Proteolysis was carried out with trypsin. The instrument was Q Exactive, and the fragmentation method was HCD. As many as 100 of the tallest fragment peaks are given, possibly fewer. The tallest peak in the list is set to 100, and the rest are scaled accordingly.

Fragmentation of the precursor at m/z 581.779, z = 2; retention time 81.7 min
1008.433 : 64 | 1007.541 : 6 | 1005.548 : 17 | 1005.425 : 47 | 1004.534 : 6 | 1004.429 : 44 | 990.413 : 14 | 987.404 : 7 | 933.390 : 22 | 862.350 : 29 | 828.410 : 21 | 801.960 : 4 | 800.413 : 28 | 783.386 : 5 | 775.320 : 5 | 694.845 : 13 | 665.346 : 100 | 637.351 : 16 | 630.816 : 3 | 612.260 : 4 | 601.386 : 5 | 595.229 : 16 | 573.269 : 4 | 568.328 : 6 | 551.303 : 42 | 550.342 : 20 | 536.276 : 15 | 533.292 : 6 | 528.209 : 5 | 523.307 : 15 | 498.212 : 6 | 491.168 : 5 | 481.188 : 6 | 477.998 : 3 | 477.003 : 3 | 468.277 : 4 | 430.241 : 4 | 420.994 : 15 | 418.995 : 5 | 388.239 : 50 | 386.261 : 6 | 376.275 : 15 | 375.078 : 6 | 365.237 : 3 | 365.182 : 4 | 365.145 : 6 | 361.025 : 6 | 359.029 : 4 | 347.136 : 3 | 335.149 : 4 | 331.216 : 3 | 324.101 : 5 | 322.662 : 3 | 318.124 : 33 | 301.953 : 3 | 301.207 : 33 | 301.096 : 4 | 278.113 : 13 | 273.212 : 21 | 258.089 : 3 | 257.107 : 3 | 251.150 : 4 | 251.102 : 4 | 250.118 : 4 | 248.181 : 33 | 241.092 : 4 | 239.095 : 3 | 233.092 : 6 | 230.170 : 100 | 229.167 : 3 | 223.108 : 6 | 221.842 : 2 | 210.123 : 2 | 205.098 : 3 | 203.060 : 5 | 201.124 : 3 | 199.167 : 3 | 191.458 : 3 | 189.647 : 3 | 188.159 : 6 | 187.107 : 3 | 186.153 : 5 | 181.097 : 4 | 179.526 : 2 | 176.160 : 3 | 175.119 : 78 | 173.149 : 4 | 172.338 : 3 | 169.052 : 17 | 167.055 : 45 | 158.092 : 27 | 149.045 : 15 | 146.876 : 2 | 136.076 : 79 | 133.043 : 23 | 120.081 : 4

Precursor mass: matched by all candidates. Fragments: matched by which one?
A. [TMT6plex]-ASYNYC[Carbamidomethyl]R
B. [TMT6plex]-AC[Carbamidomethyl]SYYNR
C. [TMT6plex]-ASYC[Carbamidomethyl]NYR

Option A: [TMT6plex]-ASYNYC[Carbamidomethyl]R. Matches (b and y ions) = 11 for A, 3 for B and 7 for C.

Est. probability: 99%
Ions assigned: y1 (175.119); y2 (335.149); y3 (498.212); y4 (612.260); y5 (775.320); y6 (862.350); b1 (301.207); b2 (388.239); b3 (551.303); b4 (665.346); b5 (828.410); y1-NH3 (158.092); y2-NH3 (318.124); y3-NH3 (481.188); y4-NH3 (595.229); b3-H2O (533.292); a1 (273.212); a3 (523.307); a4 (637.351); a5 (800.413); precursor-NH3^2 (573.269); internal-SY-CO (223.108); internal-SY-H2O (233.092); internal-YN-CO (250.118); internal-SY (251.102); internal-YN (278.113); internal-YC[Carbamidomethyl] (324.101); internal-SYN-H2O (347.136); internal-SYN (365.145); internal-SYNY (528.209); C(cam) immonium (133.043); Y immonium (136.076); cleaved tag (230.170)